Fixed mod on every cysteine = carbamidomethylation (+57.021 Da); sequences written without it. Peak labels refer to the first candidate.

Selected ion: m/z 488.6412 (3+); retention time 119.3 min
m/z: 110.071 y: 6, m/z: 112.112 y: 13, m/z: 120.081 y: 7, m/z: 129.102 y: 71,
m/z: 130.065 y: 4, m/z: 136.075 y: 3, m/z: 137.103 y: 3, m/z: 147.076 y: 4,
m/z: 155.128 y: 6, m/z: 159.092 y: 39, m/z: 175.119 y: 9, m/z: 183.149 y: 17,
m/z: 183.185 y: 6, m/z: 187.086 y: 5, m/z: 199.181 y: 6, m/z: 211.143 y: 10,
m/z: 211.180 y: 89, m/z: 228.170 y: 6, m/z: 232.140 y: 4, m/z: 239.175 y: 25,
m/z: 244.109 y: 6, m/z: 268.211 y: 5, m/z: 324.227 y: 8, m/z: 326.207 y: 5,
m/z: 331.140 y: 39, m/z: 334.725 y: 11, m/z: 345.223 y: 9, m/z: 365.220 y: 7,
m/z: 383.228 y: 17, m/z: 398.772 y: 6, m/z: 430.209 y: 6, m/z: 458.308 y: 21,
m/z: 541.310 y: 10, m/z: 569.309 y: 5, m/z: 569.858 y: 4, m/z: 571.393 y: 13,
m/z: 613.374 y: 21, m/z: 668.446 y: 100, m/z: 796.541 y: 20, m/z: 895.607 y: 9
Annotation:
175.12,y1
232.14,y2
345.22,y3
458.31,y4
571.39,y5
668.45,y6
334.73,y6++
796.54,y7
398.77,y7++
895.61,y8
569.86,y10++
613.37,y11++
239.18,b2
326.21,b3
383.23,b4
569.31,b5
365.22,b4-H2O
112.11,a1
211.18,a2
541.31,a5
183.15,internal PI-CO
211.14,internal PI
228.17,internal VK
244.11,internal GW
324.23,internal PII
331.14,internal SGW
430.21,internal VSGW
159.09,immonium W
Candidate: [Delta:H(2)C(2)]-LVSGWVKPIIIGR
Confidence: probable, 85%
Alternative assignments: none found
Modified residues: an acetaldehyde adduct on the N-terminus
Cleavages seen: 11 of 12
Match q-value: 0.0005
Species: Homo sapiens
Neutral mass: 1462.902 Da
Residues whose order the peaks leave open: L1-V2

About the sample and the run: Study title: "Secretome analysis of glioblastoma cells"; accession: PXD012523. Organism of origin: Homo sapiens. Sample conditions: strain: LN308 glioblastoma cell line; material: conditioned medium (secretome); medium: serum-free DMEM; extract: ethanol-precipitated proteins, tryptic digest. Enzyme used for proteolysis: trypsin. The instrument in this experiment was Q Exactive; ions were fragmented by HCD.